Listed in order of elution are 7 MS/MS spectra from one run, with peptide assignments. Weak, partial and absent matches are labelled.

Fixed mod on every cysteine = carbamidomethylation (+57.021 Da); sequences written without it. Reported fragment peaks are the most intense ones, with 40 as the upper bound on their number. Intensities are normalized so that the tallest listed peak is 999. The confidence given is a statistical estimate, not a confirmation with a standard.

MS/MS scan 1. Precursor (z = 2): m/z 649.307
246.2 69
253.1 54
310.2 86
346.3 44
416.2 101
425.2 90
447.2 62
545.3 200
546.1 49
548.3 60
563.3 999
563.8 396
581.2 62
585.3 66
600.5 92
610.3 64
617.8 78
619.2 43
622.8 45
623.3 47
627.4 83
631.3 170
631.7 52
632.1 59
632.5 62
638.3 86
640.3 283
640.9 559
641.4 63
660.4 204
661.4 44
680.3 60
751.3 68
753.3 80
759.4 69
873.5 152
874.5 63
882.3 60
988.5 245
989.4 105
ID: TAHDNVDELQR - secure
PTMs: none
Peak identities: b3 at 310.2, y3 at 416.2, b4 at 425.2, y4 at 545.3, y4 13C at 546.1, y9(2+) at 563.3, a6 at 610.3, b6 at 638.3, precursor-H2O(2+) at 640.3, y5 at 660.4, y5 13C at 661.4, b7 at 753.3, y6 at 759.4, y7 at 873.5, y7 13C at 874.5, b8 at 882.3, y8 at 988.5, y8 13C at 989.4

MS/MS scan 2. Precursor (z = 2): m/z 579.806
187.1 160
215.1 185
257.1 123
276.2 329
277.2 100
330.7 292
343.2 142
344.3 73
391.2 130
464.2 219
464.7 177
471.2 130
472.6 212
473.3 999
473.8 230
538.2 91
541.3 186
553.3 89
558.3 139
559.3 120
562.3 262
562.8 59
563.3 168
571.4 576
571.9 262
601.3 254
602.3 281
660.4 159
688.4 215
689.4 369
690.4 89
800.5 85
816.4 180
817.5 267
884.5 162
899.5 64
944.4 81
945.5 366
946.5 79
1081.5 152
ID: TIQQSPIDTR - secure
PTMs: none
Peak identities: a2 at 187.1, b2 at 215.1, y2 at 276.2, b3 at 343.2, y3 at 391.2, b4 at 471.2, b5-NH3 at 541.3, b5 at 558.3, y5 at 601.3, y6 at 688.4, y7 at 816.4, y8 at 944.4

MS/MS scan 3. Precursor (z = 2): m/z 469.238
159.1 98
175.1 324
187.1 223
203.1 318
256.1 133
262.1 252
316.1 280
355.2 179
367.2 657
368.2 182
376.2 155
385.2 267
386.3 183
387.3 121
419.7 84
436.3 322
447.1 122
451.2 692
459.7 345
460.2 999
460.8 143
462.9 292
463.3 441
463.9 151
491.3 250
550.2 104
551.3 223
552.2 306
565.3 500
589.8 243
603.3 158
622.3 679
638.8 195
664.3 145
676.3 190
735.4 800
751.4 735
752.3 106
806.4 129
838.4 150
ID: VSSVEFNR - secure
PTMs: none
Peak identities: a2 at 159.1, y1 at 175.1, b2 at 187.1, b3-H2O at 256.1, b4-H2O at 355.2, y6(2+) at 376.2, y7(2+) at 419.7, y3 at 436.3, precursor-H2O(2+) at 460.2, y4 at 565.3, y5 at 664.3, y6 at 751.4, y6 13C at 752.3, y7 at 838.4

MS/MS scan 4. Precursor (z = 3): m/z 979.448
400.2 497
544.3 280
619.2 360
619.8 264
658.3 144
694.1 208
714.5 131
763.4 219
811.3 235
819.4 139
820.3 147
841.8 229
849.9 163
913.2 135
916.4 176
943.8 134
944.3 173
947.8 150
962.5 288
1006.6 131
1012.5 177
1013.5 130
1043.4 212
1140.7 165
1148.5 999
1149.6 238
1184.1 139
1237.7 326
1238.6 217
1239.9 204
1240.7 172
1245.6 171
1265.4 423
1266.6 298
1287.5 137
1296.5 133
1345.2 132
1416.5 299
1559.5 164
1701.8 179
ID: AEATDAVSDEKPAADVEPGAGHSAEIADGR - uncertain
Peak identities: y4-H2O at 400.2, y13(2+) at 619.2, b7 at 658.3, y7-NH3 at 714.5, y10 at 1012.5, y10 13C at 1013.5, y12 at 1140.7, y13 at 1237.7, y13 13C at 1238.6

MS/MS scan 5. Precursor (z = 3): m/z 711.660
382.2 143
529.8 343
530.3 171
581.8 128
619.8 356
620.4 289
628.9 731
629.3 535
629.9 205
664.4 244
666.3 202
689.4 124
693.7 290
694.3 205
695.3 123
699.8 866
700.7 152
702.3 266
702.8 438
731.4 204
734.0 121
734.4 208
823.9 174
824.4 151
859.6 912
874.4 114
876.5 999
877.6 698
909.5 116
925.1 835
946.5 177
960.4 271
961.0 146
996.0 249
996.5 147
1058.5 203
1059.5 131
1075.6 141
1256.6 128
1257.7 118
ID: AAAAMAEMEAMEAGGATAHTIK - probable
PTMs: none
Peak identities: y13-H2O(2+) at 620.4, y13(2+) at 629.3, y20(3+) at 664.4, y14(2+) at 693.7, y16(2+) at 823.9, y17(2+) at 859.6, b9 at 876.5, b9 13C at 877.6, y10-NH3 at 909.5, y18(2+) at 925.1, y19(2+) at 960.4, y20(2+) at 996.0

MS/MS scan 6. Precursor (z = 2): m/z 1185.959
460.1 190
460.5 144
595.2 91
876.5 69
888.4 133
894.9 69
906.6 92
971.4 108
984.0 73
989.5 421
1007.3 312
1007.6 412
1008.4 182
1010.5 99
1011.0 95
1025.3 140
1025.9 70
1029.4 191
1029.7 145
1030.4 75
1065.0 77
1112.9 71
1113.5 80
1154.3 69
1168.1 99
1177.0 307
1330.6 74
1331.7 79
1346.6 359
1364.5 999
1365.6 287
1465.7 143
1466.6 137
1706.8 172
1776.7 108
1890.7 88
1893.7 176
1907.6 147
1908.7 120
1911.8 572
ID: MFGTGPEDATPLEDDEAMQDDS - probable
PTMs: none
Peak identities: y5 at 595.2, b9-H2O at 888.4, b9 at 906.6, b10-H2O at 989.5, b10 at 1007.6, y9 at 1025.3, y10 at 1154.3, precursor-H2O(2+) at 1177.0, b13 at 1346.6, y12 at 1364.5, y12 13C at 1365.6, y13 at 1465.7, y13 13C at 1466.6, b17 at 1776.7, b18 at 1907.6, b18 13C at 1908.7

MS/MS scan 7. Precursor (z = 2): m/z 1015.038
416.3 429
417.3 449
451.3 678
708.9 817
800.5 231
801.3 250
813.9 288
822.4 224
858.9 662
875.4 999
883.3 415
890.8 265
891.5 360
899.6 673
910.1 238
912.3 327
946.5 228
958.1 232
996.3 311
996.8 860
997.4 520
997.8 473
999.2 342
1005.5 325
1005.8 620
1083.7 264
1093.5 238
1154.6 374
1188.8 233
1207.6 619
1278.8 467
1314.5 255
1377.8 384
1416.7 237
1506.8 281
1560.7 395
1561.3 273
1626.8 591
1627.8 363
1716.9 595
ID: AKLPELVANFAPCAATLDK - probable
PTMs: only the fixed ones
Peak identities: b8 at 822.4, y16(2+) at 858.9, y8 at 875.4, y9 at 946.5, precursor-H2O(2+) at 1005.8, b10 at 1083.7, y10 at 1093.5, b11 at 1154.6, y11 at 1207.6, y12 at 1278.8, y13 at 1377.8, y16 at 1716.9

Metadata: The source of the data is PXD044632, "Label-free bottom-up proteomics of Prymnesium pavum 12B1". This sample is of Prymnesium parvum origin. Sample conditions: strain: 12B1; material: lyophilized cell pellet; extract: tryptic peptides (urea/SDS lysate). Peptides were generated by digestion with trypsin. Mass spectrometer: Orbitrap Fusion. Fragmentation method: CID. Fragment m/z values are accurate only to about 0.5.